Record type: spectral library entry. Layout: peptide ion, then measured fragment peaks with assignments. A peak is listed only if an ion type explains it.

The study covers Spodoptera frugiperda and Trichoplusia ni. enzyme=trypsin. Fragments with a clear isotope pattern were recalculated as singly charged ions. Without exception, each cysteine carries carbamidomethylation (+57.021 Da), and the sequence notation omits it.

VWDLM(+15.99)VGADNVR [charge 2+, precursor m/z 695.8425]
1105.524/743 y10
1041.537/858 y10-CH4SO
990.495/264 y9
926.504/156 y9-CH4SO
877.422/418 y8
730.389/1000 y7
637.797/92 y11-NH3++
631.317/831 y6
544.755/108 y10-NH3++
401.181/625 b3
388.230/135 y3
376.153/148 internal DLM(+15.99)
286.155/342 b2
258.160/127 a2
175.119/162 y1
Certainty: 99%

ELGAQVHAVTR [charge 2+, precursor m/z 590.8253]
938.523/859 y9
810.461/421 y7
682.405/702 y6
583.332/1000 y5
469.762/415 y9++
446.273/152 y4
375.236/120 y3
257.124/92 internal GAQ
243.134/115 b2
225.123/135 b2-H2O
215.140/649 a2
Certainty: 99%

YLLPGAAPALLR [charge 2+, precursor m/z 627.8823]
978.607/56 y10
865.526/1000 y9
768.473/156 y8
711.454/40 y7
640.414/49 y6
569.377/135 y5
489.814/19 y10++
390.242/13 b3
297.156/48 internal PGAA
277.155/253 b2
249.160/207 a2
226.119/51 internal PGA
175.119/13 y1
155.082/18 internal PG
136.076/46 Y immonium
Certainty: 99%

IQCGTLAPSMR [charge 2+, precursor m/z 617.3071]
1120.529/14 y10
1103.496/119 y10-NH3
1102.514/149 y10-H2O
992.465/1000 y9
974.452/43 y9-H2O
832.437/335 y8
775.410/69 y7
674.367/141 y6
561.282/243 y5
560.771/13 y10++
490.244/249 y4
473.218/50 y4-NH3
402.182/16 b3
319.106/36 internal CGT
301.096/16 internal CGT-H2O
289.098/15 internal QC
242.150/191 b2
225.123/73 b2-NH3
175.118/47 y1
169.098/10 internal AP
133.043/13 C(cam) immonium
Certainty: 99%